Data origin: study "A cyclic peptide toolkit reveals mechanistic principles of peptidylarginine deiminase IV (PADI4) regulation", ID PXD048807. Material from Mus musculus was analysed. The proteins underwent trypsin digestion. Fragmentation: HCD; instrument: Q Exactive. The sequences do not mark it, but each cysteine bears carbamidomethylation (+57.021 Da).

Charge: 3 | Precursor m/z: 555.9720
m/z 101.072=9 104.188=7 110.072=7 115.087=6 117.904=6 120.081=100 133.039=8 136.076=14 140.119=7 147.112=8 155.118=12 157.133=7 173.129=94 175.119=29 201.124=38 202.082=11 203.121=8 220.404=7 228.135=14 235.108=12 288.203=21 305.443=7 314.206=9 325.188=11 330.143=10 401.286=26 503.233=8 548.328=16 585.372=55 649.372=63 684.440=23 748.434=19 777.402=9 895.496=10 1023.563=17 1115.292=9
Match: SLINSQAGFVTM[Oxidation]ILR [almost certain, 99%]
PTMs: oxidation on M12
Chemical formula: C73H124N20O22S
Monoisotopic mass: 1664.8920 Da
Share of listed intensity explained: 80%
Cleavages seen: 10 of 14
Protein match: Nucleolar RNA helicase 2 (Ddx21, Q9JIK5)
Location: 700-714
Ions assigned: 101.072 imm Q | 120.081 imm F | 173.129 a2 | 175.119 y1 | 201.124 b2 | 202.082 NS internal | 228.135 IN internal | 288.203 y2 | 314.206 b3 | 325.188 y5²⁺ | 330.143 NSQ internal | 401.286 y3 | 548.328 y4 | 585.372 y5-CH4SO | 649.372 y5 | 684.440 y6-CH4SO | 748.434 y6 | 895.496 y7 | 1023.563 y9